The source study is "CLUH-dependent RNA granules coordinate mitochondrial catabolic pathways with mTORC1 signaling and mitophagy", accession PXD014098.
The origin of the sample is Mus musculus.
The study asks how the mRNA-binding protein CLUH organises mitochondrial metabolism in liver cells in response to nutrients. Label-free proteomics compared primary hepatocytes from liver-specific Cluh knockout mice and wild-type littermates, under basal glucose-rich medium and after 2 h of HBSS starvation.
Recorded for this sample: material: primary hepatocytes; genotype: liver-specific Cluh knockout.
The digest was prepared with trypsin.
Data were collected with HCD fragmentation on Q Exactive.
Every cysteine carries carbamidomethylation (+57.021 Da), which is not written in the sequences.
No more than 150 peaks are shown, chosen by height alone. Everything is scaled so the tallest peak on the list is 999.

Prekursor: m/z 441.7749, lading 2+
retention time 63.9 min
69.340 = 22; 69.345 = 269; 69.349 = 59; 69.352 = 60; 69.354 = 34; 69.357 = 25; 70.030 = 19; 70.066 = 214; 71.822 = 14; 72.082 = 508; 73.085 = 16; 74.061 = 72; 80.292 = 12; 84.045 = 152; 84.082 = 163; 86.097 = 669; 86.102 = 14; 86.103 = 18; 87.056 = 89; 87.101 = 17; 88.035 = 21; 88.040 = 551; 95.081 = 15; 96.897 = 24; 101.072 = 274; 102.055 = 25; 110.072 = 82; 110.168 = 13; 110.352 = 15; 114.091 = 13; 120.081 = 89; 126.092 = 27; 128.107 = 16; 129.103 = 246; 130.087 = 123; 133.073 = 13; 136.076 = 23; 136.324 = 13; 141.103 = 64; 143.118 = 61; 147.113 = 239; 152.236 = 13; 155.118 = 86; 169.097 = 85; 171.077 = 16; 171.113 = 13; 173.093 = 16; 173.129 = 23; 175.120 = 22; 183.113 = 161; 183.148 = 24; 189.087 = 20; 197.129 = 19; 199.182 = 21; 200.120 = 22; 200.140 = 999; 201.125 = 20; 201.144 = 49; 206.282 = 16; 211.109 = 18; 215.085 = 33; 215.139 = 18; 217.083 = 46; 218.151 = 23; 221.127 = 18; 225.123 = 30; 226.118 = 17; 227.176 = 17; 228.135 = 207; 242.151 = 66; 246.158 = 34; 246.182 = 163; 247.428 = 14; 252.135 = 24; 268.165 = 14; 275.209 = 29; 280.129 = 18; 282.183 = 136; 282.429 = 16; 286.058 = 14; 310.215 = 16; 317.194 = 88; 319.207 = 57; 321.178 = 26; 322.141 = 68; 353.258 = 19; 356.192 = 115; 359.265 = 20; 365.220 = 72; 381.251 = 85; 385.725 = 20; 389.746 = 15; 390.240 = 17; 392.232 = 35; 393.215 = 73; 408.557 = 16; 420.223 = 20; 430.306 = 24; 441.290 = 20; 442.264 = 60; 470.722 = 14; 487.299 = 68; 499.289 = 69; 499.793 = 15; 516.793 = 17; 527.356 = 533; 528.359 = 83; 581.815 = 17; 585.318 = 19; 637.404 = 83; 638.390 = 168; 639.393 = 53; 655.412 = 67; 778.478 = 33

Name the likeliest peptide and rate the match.
NLQPAIVK
Confidence: 0.99

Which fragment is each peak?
[(200.140, "a2"), (86.097, "immonium L/I"), (527.356, "y5"), (72.082, "immonium V"), (101.072, "immonium Q"), (129.103, "y1-H2O"), (147.113, "y1"), (70.066, "immonium P"), (228.135, "b2"), (638.390, "y6-NH3"), (246.182, "y2"), (84.082, "immonium K-NH3"), (84.045, "immonium Q-NH3"), (282.183, "int PAI"), (130.087, "y1-NH3"), (356.192, "b3"), (87.056, "a1"), (169.097, "int PA"), (381.251, "int PAIV"), (528.359, "y5 13C"), (655.412, "y6"), (242.151, "int LQ"), (141.103, "int PA-CO"), (639.393, "y6-NH3 13C"), (201.144, "a2 13C"), (430.306, "y4"), (359.265, "y3"), (211.109, "b2-NH3"), (226.118, "int QP"), (73.085, "immonium V 13C")]

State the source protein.
Murinoglobulin-1 (Mug1, P28665), residues 1443 to 1450 (other genes whose proteins hold it: 1).

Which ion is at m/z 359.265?
At m/z 359.265 the ion is y3, which denotes the last 3 residues (IVK), charge 1+.

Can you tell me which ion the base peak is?
At m/z 200.140: a2, corresponding to the first 2 residues (NL), charge 1+, minus CO.